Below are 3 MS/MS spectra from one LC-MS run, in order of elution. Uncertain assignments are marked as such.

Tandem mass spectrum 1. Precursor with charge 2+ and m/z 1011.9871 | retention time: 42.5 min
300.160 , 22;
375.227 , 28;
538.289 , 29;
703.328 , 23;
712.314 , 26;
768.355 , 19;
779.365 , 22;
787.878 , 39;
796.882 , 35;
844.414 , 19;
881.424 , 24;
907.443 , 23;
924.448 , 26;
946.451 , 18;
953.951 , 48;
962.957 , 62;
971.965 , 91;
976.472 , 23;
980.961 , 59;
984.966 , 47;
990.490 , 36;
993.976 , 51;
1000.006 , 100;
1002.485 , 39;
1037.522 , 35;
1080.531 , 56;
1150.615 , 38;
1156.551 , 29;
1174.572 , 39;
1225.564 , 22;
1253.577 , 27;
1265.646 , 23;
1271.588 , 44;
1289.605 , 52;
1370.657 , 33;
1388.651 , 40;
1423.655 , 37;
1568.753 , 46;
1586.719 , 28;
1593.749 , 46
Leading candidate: ESTLGFVDLLRDDYVEK with an aluminium ion in place of three protons (+23.958 Da) (unlocalised), 90%
Protein: Ribulose bisphosphate carboxylase large chain (rbcL, O03042)
Peak labels:
375.227 y3
538.289 y4
768.355 y6
924.448 y7
1037.522 y8
1150.615 y9
1289.605 y10
1388.651 y11
796.882 y13++
1370.657 b12
1271.588 y10-H2O
787.878 y13-H2O++
844.414 y14-H2O++

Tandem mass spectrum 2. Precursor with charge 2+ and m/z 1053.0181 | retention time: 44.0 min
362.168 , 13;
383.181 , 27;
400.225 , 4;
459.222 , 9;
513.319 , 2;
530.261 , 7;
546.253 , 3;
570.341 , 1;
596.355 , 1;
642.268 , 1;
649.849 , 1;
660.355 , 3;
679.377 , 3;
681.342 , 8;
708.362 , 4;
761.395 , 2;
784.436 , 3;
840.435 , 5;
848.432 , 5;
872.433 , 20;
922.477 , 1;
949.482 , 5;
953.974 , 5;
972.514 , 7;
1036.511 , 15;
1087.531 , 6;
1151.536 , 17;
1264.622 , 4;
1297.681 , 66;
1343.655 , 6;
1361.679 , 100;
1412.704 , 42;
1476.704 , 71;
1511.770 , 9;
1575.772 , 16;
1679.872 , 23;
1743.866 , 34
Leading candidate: (+27.99)-GIYPAVDPLDSTSTM(+15.99)LQPR, 85%
Modifications: formylation on the N-terminus and oxidation on M15 | Error: +3.3 ppm | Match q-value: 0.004 | Protein: ATP synthase subunit beta, chloroplastic (atpB, P19366)
Peak labels:
400.225 y3
513.319 y4
660.355 y5
761.395 y6
848.432 y7
949.482 y8
1036.511 y9
1151.536 y10
1264.622 y11
1361.679 y12
681.342 y12++
1476.704 y13
1575.772 y14
1743.866 y16
872.433 y16++
953.974 y17++
362.168 b3
459.222 b4
530.261 b5
596.355 y5-CH4SO
784.436 y7-CH4SO
972.514 y9-CH4SO
1297.681 y12-CH4SO
1343.655 y12-H2O
1412.704 y13-CH4SO
1511.770 y14-CH4SO
1679.872 y16-CH4SO
840.435 y16-CH4SO++

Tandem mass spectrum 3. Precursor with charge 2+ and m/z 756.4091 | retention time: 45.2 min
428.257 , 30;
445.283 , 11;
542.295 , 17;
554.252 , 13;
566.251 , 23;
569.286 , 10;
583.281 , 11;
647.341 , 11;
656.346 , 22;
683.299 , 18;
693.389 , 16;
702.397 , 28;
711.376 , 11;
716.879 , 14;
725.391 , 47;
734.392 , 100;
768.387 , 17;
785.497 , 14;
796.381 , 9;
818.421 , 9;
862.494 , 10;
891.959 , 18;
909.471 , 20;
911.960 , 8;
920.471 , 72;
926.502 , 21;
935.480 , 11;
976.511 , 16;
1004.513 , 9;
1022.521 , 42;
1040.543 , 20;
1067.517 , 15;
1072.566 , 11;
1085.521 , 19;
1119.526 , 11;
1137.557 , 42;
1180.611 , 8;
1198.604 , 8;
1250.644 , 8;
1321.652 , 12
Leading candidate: TVLIM(+15.99)ELINNIAK and an aluminium ion in place of three protons (+23.958 Da), position not fixed by the fragments, 40%
Peak labels:
445.283 y4
785.497 y7
1085.521 y9
1198.604 y10
656.346 y11++
1067.517 b9
428.257 y4-NH3
542.295 y5-NH3
920.471 y8-H2O
1180.611 y10-H2O
647.341 y11-H2O++
935.480 b8-H2O

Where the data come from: Sampled organism(s): Arabidopsis thaliana. Sample details: strain: Col-0; time: 2.5 weeks growth; medium: soil, 16 hour photoperiod. enzyme=trypsin. Acquisition instrument: Q Exactive.